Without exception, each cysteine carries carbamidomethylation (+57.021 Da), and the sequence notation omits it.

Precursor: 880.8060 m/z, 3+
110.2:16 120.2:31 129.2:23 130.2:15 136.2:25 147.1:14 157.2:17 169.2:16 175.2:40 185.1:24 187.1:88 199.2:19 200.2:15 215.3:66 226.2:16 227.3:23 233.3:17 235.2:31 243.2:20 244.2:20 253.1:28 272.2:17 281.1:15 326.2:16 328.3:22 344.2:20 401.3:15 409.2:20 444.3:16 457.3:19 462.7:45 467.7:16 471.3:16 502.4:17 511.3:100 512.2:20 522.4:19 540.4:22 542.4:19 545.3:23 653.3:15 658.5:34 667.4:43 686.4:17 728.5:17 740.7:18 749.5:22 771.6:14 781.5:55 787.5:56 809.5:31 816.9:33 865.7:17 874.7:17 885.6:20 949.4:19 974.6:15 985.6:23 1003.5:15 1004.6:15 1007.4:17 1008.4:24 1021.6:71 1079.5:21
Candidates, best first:
1. TILETLAEHAPLQSDPHELTAVVR (confidence 0.99)
Elemental formula: C116H190N32O38
Theoretical neutral mass: 2639.3919 Da
Mass error: +1.6 ppm
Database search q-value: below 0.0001
Stretches of unproven order: T1-I2, T5-L6, A7-E8, P11-D15, A21-V23
Ion assignments:
110.2 16 H immonium
120.2 31 ?
129.2 23 ?
130.2 15 ?
136.2 25 ?
147.1 14 ?
157.2 17 y1-H2O+
169.2 16 ?
175.2 40 y1+
185.1 24 ?
187.1 88 a2+ or y3++
199.2 19 ?
200.2 15 ?
215.3 66 b2+
226.2 16 ?
227.3 23 ?
233.3 17 ?
235.2 31 ?
243.2 20 ?
244.2 20 ?
253.1 28 ?
272.2 17 ?
281.1 15 ?
326.2 16 ?
328.3 22 b3+
344.2 20 ?
401.3 15 ?
409.2 20 ?
444.3 16 y4+
457.3 19 b4+
462.7 45 y8++
467.7 16 ?
471.3 16 ?
502.4 17 ?
511.3 100 y9++
512.2 20 ?
522.4 19 ?
540.4 22 b10++ or b5-H2O+
542.4 19 ?
545.3 23 y5+
653.3 15 ?
658.5 34 y6+
667.4 43 ?
686.4 17 ?
728.5 17 ?
740.7 18 ?
749.5 22 ?
771.6 14 ?
781.5 55 y14++
787.5 56 y7+
809.5 31 y22+++
816.9 33 y15++
865.7 17 ?
874.7 17 ?
885.6 20 y16++
949.4 19 ?
974.6 15 ?
985.6 23 y18++
1003.5 15 ?
1004.6 15 ?
1007.4 17 ?
1008.4 24 ?
1021.6 71 y9+
1079.5 21 ?

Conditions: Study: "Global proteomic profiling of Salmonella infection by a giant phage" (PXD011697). The sample was taken from Salmonella phage SPN3US. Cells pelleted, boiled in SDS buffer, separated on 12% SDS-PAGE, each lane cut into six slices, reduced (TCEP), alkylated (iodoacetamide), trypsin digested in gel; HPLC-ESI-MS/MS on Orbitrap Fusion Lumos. Experimental condition: material: cells; medium: M9CA medium with glucose. The proteins underwent trypsin digestion. The instrument used was Orbitrap Fusion Lumos. Low-resolution MS/MS; allow 0.5 m/z on fragment masses.